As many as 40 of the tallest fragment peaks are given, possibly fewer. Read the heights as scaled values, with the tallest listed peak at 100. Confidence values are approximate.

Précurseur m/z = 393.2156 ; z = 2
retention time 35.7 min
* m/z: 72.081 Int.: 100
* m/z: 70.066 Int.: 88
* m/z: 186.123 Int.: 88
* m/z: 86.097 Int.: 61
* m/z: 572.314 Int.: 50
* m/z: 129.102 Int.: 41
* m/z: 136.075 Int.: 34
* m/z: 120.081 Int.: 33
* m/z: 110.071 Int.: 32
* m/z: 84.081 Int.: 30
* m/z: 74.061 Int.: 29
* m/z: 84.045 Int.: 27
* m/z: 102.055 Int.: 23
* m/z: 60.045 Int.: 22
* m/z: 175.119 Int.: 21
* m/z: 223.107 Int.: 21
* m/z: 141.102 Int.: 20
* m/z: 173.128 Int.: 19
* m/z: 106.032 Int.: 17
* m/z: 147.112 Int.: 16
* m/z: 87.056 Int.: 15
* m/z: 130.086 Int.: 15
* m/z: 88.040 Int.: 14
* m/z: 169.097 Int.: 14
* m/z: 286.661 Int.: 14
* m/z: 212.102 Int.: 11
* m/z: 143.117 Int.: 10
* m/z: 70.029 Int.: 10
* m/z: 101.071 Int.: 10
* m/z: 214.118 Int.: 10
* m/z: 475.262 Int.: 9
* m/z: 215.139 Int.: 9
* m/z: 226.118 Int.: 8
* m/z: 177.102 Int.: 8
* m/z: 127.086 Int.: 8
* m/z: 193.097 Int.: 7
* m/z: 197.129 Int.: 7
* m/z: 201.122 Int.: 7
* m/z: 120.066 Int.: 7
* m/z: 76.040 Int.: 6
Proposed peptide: NVPNVSR
How sure: 0.85
Other contenders: something else 0.15
Calculated monoisotopic mass: 784.4192 Da; Cleavages seen: 3 of 6; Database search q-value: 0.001; Protein's organism: Danio rerio
Explained peaks:
y1: 175.119
y4: 475.262
y5: 572.314
y5^2: 286.661
b2: 214.118
a1: 87.056
a2: 186.123
internal VP: 197.129
internal PN: 212.102
immonium S: 60.045
immonium P: 70.066
immonium V: 72.081

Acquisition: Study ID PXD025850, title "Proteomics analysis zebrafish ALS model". Material from Danio rerio was analysed. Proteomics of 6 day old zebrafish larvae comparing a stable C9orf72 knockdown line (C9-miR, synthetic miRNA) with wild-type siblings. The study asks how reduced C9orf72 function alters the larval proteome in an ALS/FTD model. Sample conditions: material: whole larvae; time: 6 days post fertilization. Proteins were proteolysed with trypsin. The measurements were made on Q Exactive.